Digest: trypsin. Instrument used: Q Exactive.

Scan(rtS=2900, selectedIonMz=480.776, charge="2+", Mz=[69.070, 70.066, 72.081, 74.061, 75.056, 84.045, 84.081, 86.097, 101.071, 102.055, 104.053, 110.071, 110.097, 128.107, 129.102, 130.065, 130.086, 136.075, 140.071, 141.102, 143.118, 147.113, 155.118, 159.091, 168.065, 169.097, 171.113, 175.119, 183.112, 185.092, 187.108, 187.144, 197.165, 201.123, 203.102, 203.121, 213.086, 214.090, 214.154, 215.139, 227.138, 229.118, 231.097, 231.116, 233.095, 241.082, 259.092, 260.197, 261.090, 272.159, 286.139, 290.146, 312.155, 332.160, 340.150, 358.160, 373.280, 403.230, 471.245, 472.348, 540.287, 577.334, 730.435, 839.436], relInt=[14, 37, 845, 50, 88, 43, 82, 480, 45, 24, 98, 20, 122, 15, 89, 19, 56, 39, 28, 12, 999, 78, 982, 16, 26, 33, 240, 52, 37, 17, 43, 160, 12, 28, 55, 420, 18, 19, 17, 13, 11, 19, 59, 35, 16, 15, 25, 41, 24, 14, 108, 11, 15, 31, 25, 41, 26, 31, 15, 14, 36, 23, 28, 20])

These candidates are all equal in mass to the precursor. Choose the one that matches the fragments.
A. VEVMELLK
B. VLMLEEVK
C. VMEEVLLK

Final answer: C, VMEEVLLK.

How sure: secure
Fragment ions: y1 = 147.113, y2 = 260.197, y3 = 373.280, y4 = 472.348, y6 = 730.435, b2 = 231.116, y1-H2O = 129.102, y1-NH3 = 130.086, a2 = 203.121, a3 = 332.160, internal EEV-H2O = 340.150, internal EEV = 358.160, internal EEVL = 471.245, immonium V = 72.081, immonium E-H2O = 84.045, immonium K-NH3 = 84.081, immonium L/I = 86.097, immonium E = 102.055, immonium M = 104.053
Likely also present: GITEVTGLEHIDR/3 at m/z 480.59, with b2 = 171.113, y1 = 175.119, b3 = 272.159, y2 = 290.146, y3 = 403.230, y4 = 540.287, y7 = 839.436